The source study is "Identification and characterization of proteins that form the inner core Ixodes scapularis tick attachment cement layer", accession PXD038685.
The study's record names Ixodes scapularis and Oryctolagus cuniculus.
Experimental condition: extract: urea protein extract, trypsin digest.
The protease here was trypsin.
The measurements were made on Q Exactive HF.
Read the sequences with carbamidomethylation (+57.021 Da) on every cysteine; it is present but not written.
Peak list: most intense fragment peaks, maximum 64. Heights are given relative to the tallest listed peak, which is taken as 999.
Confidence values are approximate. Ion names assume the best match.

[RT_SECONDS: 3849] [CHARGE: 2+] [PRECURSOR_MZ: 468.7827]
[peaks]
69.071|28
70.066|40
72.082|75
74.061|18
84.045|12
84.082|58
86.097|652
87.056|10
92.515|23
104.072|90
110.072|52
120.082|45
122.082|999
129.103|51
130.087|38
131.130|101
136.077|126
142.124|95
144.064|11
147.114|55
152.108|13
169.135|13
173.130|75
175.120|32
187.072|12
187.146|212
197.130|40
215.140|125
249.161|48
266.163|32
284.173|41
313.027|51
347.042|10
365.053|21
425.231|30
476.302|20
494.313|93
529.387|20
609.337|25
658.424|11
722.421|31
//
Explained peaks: {"L/I immonium": 86.10, "a2": 187.15, "b2": 215.14, "y4": 494.31, "K-NH3 immonium": 84.08, "y1": 147.11, "H immonium": 110.07, "y1-H2O": 129.10, "y2": 284.17, "b2-H2O": 197.13, "P immonium": 70.07, "y1-NH3": 130.09, "y2-H2O": 266.16, "y6": 722.42, "y5": 609.34, "y4-H2O": 476.30, "T immonium": 74.06}
Suggested sequence: ITLDPIHK (confident)
PTMs: none; Mass error: +7.3 ppm; Intensity explained: 45%; Cleavages seen: 5 of 7; Precursor neutral mass: 935.551 Da; Order not shown by the fragments: I1-T2, P5-I6